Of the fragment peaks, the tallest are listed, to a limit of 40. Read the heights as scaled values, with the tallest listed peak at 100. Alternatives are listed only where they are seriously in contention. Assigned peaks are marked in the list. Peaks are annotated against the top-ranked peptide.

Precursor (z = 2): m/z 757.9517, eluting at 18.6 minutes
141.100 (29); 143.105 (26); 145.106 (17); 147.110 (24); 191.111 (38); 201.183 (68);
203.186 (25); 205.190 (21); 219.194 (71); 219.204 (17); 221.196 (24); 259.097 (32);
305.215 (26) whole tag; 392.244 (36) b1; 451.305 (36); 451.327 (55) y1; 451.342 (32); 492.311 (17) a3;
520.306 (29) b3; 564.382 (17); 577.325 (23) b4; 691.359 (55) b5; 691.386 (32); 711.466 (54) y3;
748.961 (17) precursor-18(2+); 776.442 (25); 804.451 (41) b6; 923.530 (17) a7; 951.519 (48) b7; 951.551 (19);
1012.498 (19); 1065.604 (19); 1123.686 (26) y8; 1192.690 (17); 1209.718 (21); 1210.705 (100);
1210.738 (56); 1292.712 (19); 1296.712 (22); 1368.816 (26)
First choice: (+304.21)-SGAGNIFIK(+304.21)
Reliability: high, 99%
Runners-up: none close
PTMs: an iTRAQ 8-plex tag on the N-terminus and an iTRAQ 8-plex tag on K9; Elemental formula: C55[13C]14H115N17[15N]2O18; Calculated mass: 1513.9078 Da; Precursor mass error: -12.5 ppm; Intensity explained: 34%; Bonds covered: 7 of 8; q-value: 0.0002; Protein's organism: Arachis hypogaea

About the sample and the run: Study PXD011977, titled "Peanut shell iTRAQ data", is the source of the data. Material from Arachis hypogaea was analysed. Recorded for this sample: run type: fraction series; material: shell; extract: high-pH reversed-phase peptide fraction; itraq channels: mixed treatment conditions. The sample was digested using trypsin. MS/MS acquired on TripleTOF 5600.